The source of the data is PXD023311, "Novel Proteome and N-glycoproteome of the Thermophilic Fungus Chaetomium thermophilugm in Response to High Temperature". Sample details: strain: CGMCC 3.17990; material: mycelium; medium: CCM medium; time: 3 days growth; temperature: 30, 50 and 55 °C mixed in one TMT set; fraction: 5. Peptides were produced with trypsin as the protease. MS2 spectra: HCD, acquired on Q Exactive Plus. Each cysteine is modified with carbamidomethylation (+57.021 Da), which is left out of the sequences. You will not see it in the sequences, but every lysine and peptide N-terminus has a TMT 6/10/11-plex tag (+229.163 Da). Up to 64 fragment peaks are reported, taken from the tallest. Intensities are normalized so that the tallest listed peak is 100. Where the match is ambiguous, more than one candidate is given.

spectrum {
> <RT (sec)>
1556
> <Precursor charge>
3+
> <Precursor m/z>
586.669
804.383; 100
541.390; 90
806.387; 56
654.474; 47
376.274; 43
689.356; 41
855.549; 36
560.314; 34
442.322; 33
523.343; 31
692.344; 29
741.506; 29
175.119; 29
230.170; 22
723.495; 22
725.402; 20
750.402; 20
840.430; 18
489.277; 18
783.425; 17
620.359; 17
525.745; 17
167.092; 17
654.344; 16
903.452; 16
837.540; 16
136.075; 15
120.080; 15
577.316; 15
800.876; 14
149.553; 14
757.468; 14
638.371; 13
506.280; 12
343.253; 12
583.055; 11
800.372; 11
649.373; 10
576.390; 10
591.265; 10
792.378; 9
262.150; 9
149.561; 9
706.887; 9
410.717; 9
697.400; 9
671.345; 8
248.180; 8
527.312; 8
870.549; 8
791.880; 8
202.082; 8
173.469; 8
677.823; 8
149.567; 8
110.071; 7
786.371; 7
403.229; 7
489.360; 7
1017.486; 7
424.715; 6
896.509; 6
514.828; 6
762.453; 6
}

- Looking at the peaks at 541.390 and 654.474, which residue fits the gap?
  The two peaks differ by 113.084; this matches leucine or isoleucine (L/I), residue mass 113.084.

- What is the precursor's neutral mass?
  Neutral mass: 1756.985 Da; formula: (m/z − 1.00728) × 3.

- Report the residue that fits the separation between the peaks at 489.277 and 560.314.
  Difference 71.037, in line with alanine (A) (residue mass 71.037).

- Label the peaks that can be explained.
  y1 at 175.12 | y2 at 262.15 | y4 at 489.28 | y5 at 560.31 | y6 at 689.36 | y7 at 804.38 | y8 at 903.45 | y9 at 1017.49 | b1 at 343.25 | b2 at 442.32 | b3 at 541.39 | b4 at 654.47 | b5 at 741.51 | b6 at 855.55 | y6-18 at 671.35 | y7-18 at 786.37 | b5-18 at 723.50 | b6-18 at 837.54 | SN internal at 202.08 | whole tag at 230.17

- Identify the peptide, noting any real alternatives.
  LVVLSNVDEANISR [secure, 99%]

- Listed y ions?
  y1, y2, y4, y5, y6, y7, y8 and y9.

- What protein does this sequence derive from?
  Uncharacterized protein (CTHT_0073750, G0SHX9, Chaetomium thermophilum), residues 127 to 140.

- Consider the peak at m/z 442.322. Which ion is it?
  m/z 442.322 is assigned as b2, that is, the first 2 residues (LV), charge 1+.